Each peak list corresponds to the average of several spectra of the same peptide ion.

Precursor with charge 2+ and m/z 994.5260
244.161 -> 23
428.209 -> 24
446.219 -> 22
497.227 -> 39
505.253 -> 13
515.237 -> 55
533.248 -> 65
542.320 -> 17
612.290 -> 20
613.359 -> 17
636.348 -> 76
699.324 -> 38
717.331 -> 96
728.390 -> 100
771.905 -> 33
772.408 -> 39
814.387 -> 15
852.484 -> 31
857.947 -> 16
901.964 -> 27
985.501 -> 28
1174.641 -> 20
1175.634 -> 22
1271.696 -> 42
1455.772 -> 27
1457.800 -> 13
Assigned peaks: 244.161 [y2 +PK], 542.320 [y6], 613.359 [y7 +A], 852.484 [y10 +PAA], 1174.641 [y13 +PPQ], 1271.696 [y14 +P], 636.348 [y14++], 1455.772 [y16 +PS], 728.390 [y16++], 771.905 [y17++ +S], 857.947 [y19++ +TA], 446.219 [b5], 533.248 [b6 +S], 717.331 [b8 +PS], 814.387 [b9 +P], 428.209 [b5-H2O], 515.237 [b6-H2O], 612.290 [b7-H2O], 699.324 [b8-H2O], 505.253 [a6], 985.501 [parent-H2O++], 772.408 [y17++ iso1], 1175.634 [y13 iso1]
Best candidate: SVSTASPSPPPQPAAAAAGVPK
Probability: 0.90
PTMs: none
Intensity explained: 91%
Bonds covered: 9 of 21

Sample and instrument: The sample material stems from Zea mays. Frag. method: CID.